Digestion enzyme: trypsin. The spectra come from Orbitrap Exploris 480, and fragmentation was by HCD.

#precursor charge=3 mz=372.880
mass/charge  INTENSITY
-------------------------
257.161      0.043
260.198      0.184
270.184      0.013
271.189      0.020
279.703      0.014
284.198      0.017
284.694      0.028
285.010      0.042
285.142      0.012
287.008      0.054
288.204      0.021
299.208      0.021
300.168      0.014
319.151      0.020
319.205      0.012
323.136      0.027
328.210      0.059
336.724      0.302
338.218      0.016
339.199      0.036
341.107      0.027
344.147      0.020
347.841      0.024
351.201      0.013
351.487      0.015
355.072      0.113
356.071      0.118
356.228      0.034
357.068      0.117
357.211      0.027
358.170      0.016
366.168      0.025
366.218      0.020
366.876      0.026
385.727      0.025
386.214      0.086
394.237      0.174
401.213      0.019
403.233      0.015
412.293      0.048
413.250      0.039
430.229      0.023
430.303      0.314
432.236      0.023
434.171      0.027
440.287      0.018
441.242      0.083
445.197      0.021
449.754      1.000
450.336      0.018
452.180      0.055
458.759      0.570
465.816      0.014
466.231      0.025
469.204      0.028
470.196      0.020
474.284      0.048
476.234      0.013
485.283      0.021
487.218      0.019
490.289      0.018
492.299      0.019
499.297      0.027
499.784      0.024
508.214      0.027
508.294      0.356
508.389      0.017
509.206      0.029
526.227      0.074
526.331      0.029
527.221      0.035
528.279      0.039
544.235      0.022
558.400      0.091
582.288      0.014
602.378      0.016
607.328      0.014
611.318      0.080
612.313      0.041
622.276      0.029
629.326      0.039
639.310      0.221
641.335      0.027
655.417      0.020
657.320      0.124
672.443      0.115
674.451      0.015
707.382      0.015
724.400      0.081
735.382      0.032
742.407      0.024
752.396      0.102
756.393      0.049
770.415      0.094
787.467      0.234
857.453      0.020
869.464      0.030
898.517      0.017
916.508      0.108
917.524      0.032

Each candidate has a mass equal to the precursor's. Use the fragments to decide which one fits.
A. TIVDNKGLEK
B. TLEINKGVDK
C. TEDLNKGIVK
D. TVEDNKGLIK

Final answer: D, TVEDNKGLIK. Number of matched b and y ions: 1 for A, 1 for B, 1 for C and 12 for D.

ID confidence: 99%
Fragment assignments: 260.198 y_2, 271.189 y_5-NH3(2+), 279.703 y_5(2+), 284.198 internal GLI, 299.208 internal KGL, 300.168 internal NKG, 328.210 y_6-NH3(2+), 336.724 y_6(2+), 339.199 y_9(3+), 344.147 internal VED, 358.170 internal DNK, 366.876 precursor-H2O(3+), 385.727 y_7-NH3(2+), 394.237 y_7(2+), 412.293 y_4-H2O, 413.250 internal NKGL, 430.303 y_4, 445.197 b_4, 449.754 y_8-H2O(2+), 458.759 y_8(2+), 487.218 internal EDNK, 499.784 y_9-NH3(2+), 508.294 y_9(2+), 558.400 y_5, 655.417 y_6-NH3, 672.443 y_6, 787.467 y_7, 916.508 y_8